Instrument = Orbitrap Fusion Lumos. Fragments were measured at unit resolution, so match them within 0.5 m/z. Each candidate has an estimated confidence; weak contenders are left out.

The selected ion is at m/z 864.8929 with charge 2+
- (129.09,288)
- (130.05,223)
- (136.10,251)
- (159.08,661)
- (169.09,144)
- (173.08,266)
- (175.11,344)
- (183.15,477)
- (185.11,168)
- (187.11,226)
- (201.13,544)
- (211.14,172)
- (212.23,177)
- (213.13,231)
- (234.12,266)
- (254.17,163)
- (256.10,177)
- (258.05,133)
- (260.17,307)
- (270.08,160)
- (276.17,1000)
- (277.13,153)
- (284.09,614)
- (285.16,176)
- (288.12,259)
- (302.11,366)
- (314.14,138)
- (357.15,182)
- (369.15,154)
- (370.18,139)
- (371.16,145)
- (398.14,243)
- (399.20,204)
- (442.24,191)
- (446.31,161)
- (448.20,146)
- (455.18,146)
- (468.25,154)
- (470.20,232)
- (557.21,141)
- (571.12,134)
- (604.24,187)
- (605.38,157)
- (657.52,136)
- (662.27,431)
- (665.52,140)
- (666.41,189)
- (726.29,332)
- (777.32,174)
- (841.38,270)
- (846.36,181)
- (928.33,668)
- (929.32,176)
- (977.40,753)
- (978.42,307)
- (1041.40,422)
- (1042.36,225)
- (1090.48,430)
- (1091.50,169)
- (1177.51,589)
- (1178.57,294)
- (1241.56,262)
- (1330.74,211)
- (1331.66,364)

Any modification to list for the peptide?
Yes. To be listed: oxidation on M12.

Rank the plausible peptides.
* AETWSLLSDSTM[Oxidation]DTR - 99%

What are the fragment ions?
  175.11 y1
  276.17 y2
  726.29 y6
  841.38 y7
  928.33 y8
  1041.40 y9
  1241.56 y11
  201.13 b2
  302.11 b3
  1090.48 b10
  258.05 y2-H2O
  183.15 b2-H2O
  284.09 b3-H2O
  470.20 b4-H2O
  557.21 b5-H2O
  173.08 a2
  159.08 imm. W
  929.32 y8 iso1
  1042.36 y9 iso1
  1091.50 b10 iso1

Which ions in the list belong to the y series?
y1, y2, y6, y7, y8, y9 and y11.

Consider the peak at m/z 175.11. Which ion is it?
What appears at m/z 175.11 is y1, namely the last residue (R), charge 1+.

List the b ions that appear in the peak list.
b2, b3 and b10.

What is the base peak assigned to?
The peak at m/z 276.17 is the ion y2, which here means the last 2 residues (TR), charge 1+.